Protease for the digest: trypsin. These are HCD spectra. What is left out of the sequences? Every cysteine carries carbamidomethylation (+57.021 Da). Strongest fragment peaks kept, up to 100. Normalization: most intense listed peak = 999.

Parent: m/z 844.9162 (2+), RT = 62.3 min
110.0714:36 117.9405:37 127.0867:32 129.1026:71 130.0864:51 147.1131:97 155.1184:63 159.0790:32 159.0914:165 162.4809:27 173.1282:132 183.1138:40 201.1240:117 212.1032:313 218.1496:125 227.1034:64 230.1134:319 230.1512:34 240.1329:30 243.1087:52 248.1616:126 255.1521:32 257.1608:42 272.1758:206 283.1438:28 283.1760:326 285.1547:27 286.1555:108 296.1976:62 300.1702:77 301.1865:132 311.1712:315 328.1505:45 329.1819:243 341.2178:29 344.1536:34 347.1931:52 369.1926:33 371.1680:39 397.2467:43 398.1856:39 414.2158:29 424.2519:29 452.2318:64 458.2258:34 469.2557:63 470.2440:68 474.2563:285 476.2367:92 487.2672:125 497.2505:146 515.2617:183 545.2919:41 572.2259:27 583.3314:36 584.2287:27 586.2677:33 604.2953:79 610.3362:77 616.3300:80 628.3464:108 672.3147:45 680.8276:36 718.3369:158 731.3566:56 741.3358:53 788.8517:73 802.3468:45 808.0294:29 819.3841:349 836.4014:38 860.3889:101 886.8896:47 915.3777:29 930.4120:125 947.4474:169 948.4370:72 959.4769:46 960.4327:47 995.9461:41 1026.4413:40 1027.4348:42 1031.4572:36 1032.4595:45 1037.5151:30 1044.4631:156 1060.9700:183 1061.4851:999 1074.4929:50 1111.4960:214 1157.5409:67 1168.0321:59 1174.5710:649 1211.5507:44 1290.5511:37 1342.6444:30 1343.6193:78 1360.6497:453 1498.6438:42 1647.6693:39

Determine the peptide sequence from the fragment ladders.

Precursor record: m/z 844.9162 | charge 2+ | neutral mass 1687.818 Da.

Stepping through the y ions from the C-terminus, beginning from water plus a proton (19.018):
y1 147.1131: +128.0953 = K
y2 218.1496: +71.0365 = A
y3 347.1931: +129.0435 = E
y4 476.2367: +129.0436 = E
y5 604.2953: +128.0586 = Q
y6 718.3369: +114.0416 = N
y7 819.3841: +101.0472 = T
y8 947.4474: +128.0633 = Q
y9 1061.4851: +114.0377 = N
y10 1174.5710: +113.0859 = L/I
y11 1360.6497: +186.0787 = W
Subtract the last y ion from the whole peptide (MH+): 328.18 = a gap (residues unknown)

b ladder from the N-terminus, baseline proton = 1.007:
b 230.1134: +229.1061 = maybe Q + T; order not shown
b 329.1819: +99.0685 = V
b 515.2617: +186.0798 = W
b 628.3464: +113.0847 = L/I
b 1342.6444: +714.2980 = a gap (residues unknown)
Beyond the last b ion, up to the whole peptide (MH+, less water): 328.17 = a gap (residues unknown)

So far the sequence reads <229.1061>VWLNQTNQEEAK, with masses in place of the unread parts. Leu and Ile weigh the same, so both are written L.

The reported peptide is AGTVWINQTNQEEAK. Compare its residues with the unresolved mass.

AGT weighs 229.106, for the gap of 229.1061.
Whole peptide: calculated 1687.817 Da, measured 1687.818.

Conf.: almost certain
Peaks accounted for: 1061.49 [y9], 1174.57 [y10], 1360.65 [y11], 819.38 [y7], 230.11 [b3], 311.17 [b4-18], 212.10 [b3-18], 329.18 [b4], 272.18 [int WI-28], 515.26 [b5], 947.45 [y8], 159.09 [imm W], 718.34 [y6], 1044.46 [y9-17], 497.25 [b5-18], 301.19 [a4], 218.15 [y2], 487.27 [a5], 930.41 [y8-17], 201.12 [y2-17], 628.35 [b6], 286.16 [int VW], 147.11 [y1], 476.24 [y4], 604.30 [y5], 1343.62 [y11-17], 610.34 [b6-18], 300.17 [int WI], 129.10 [y1-18], 1157.54 [y10-17], 243.11 [int NQ], 347.19 [y3], 130.09 [y1-17], 672.31 [y11-17(2+)], 836.40 [p-17(2+)], 680.83 [y11(2+)], 458.23 [y4-18], 1342.64 [b12], 414.22 [int WIN]